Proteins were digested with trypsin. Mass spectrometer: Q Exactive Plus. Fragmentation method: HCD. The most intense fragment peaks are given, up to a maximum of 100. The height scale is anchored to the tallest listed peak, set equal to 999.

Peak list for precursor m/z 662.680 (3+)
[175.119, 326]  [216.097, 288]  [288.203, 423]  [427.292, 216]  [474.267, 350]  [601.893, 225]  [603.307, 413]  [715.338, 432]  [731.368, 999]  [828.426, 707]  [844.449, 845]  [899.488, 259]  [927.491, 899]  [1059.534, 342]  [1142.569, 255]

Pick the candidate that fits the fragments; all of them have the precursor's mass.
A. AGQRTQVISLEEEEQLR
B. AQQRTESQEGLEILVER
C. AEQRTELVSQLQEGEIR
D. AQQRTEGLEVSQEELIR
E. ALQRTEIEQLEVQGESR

Answer: C, AEQRTELVSQLQEGEIR.

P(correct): 0.99
Peak identities: y1 (175.119), internal SQ (216.097), y2 (288.203), y4 (474.267), y5 (603.307), b6 (715.338), y6 (731.368), b7 (828.426), y7 (844.449), a8 (899.488), b8 (927.491), y9 (1059.534), b10 (1142.569)